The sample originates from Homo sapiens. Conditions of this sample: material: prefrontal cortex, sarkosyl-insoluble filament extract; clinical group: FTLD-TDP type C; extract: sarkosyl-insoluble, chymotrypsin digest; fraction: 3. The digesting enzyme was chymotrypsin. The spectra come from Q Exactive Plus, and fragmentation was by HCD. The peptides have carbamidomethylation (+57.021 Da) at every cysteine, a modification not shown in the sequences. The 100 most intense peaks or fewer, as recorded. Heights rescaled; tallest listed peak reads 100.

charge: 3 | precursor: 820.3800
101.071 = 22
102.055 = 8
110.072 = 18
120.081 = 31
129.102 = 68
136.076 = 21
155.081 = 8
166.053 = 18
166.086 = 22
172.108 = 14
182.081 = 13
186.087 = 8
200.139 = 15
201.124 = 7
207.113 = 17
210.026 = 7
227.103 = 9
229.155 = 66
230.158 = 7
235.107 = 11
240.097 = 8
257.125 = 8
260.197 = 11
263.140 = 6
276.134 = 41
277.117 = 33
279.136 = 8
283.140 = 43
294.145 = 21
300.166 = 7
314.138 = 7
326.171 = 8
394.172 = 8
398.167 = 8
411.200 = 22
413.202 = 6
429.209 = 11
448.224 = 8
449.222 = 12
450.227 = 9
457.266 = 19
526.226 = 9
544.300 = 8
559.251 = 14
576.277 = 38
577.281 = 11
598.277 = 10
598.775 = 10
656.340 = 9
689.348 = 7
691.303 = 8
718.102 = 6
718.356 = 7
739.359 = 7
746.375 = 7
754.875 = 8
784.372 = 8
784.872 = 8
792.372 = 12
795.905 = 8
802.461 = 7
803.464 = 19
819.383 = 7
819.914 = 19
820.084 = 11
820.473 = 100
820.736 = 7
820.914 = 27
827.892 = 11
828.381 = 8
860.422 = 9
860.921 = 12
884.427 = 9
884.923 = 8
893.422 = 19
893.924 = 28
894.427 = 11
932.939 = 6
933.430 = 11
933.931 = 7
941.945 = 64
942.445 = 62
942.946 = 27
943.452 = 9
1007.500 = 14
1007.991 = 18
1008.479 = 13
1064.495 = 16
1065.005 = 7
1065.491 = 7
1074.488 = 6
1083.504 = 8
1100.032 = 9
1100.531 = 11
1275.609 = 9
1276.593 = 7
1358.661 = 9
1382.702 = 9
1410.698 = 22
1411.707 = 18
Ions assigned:
- 166.086: y1
- 294.145: y2
- 576.277: y5
- 691.303: y6
- 200.139: b2
- 429.209: b4
- 656.340: b6
- 784.372: b13++
- 827.892: b14++
- 884.427: b15++
- 941.945: b16++
- 276.134: y2-H2O
- 277.117: y2-NH3
- 559.251: y5-NH3
- 411.200: b4-H2O
- 526.226: b5-NH3
- 932.939: b16-H2O++
- 933.430: b16-NH3++
- 1074.488: b19-NH3++
- 283.140: PGQ internal
- 326.171: IDP internal
- 398.167: DPGQ internal
- 413.202: SIDP internal
- 101.071: immonium Q
- 102.055: immonium E
- 120.081: immonium F
- 136.076: immonium Y
- 577.281: y5 13C
- 784.872: b13++ 13C
- 884.923: b15++ 13C
- 933.931: b16-NH3++ 13C
- 942.445: b16++ 13C
- 942.946: b16++ 13C2
- 943.452: b16++ 13C3
Best match: KANDNLKFSQEYESIDPGQQF picked at isotope +1
Confidence: moderate
Not ruled out: KANDNLKFSQEYESIDPGQ(deam)QF, very low; KANDNLKFSQ(deam)EYESIDPGQQF, very low
From protein: Receptor-type tyrosine-protein phosphatase delta (PTPRD, P23468)
Residues: 1350-1370